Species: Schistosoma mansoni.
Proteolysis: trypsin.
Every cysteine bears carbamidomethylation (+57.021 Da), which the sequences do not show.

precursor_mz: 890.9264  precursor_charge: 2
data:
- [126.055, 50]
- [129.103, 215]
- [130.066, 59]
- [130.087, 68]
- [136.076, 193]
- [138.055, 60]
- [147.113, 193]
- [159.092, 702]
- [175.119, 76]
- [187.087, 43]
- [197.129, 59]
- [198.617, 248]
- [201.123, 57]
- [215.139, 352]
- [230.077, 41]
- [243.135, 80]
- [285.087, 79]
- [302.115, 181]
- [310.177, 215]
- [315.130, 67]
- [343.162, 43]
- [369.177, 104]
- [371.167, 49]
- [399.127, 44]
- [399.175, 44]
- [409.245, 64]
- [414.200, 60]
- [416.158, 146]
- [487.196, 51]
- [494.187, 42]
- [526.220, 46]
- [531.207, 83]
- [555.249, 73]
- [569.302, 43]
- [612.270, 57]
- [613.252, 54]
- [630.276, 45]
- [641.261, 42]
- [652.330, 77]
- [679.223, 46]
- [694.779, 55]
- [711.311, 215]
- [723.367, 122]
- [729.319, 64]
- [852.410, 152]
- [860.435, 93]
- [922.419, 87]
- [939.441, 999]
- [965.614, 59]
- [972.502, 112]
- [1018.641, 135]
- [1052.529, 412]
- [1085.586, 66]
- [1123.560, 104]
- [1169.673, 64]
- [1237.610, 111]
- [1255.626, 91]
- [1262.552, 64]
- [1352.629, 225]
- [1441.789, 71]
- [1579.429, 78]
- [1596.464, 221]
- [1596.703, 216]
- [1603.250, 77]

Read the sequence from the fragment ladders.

Neutral precursor mass: 1779.838 Da, from m/z 890.9264 at charge 2+.

The y ladder begins at 19.018 (water plus a proton) and is read from the C-terminus:
y1 147.113: +128.095 = K
y2 310.177: +163.064 = Y
y3 409.245: +99.068 = V
y5 652.330: +243.085 = a gap that fits D + Q, or E + N, or G + W (order open)
y6 723.367: +71.037 = A
y7 852.410: +129.043 = E
y8 939.441: +87.031 = S
y9 1052.529: +113.088 = L/I
y10 1123.560: +71.031 = A
y11 1237.610: +114.050 = N
y12 1352.629: +115.019 = D
Between the last y ion and the whole peptide (MH+): 428.22 = an unassigned stretch

Starting from a proton (1.007), the b series reads from the N-terminus:
b2 243.135: +242.128 = a gap that fits E + L/I, or K + N (order open)
b? 729.319: +486.184 = an unassigned stretch

Joining the ladders at b 243.135 and y 1352.629: 186.09 = W

Together the steps give <242.128>WDNALSEA<243.085>VYK, with each open stretch written as its mass. L = Leu or Ile.

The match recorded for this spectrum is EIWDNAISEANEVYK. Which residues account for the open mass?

242.128 = EI (calculated 242.127)
243.085 = NE (calculated 243.086)
Calculated mass 1779.832 Da; observed 1779.838 Da.

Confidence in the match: high, 99%
Explained peaks:
y8+	939.441
imm. W	159.092
y9+	1052.529
a2+	215.139
y12+	1352.629
y1-H2O+	129.103
y2+	310.177
b6-H2O+	711.311
imm. Y	136.076
y1+	147.113
internal WD	302.115
y7+	852.410
internal WDN	416.158
y6+	723.367
y11+	1237.610
y10+	1123.560
y8-NH3+	922.419
b2+	243.135
y5+	652.330
y1-NH3+	130.087
internal EAN	315.130
b6+	729.319
y3+	409.245
internal DNAI	414.200
internal IS	201.123
internal WDNA	487.196
internal NEV	343.162
b5-NH3+	641.261
internal DN	230.077